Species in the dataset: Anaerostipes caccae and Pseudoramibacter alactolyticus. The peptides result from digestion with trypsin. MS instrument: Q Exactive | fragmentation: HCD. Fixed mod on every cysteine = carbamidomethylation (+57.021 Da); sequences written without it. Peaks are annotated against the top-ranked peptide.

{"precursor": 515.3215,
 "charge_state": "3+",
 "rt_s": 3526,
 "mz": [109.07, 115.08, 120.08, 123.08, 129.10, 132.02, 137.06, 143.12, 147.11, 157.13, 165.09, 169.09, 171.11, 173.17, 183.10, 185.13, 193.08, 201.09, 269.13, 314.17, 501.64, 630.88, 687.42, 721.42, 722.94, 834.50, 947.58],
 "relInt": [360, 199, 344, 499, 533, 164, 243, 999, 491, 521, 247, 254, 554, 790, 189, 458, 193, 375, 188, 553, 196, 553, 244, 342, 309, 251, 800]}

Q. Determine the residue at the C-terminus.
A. K = lysine.

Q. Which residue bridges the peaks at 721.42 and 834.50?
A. The separation is 113.08, consistent with leucine or isoleucine (L/I) at residue mass 113.08.

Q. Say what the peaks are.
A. 147.11 = y1 +K, 721.42 = y6, 834.50 = y7 +L, 947.58 = y8 +L, 630.88 = y11^2 +AEI, 687.42 = y12^2 +I, 722.94 = y13^2 +A, 171.11 = b2 +VA, 129.10 = y1-H2O, 143.12 = a2, 157.13 = int AI-CO, 185.13 = int AI, 201.09 = int AE, 314.17 = int IAE, 120.08 = imm. F

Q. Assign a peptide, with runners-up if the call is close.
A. VAIAEILLKEGFIK
Certainty: 99%

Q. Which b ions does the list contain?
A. b2.

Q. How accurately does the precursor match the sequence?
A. Taking 515.3201 as the calculated m/z, the error equals +2.7 ppm.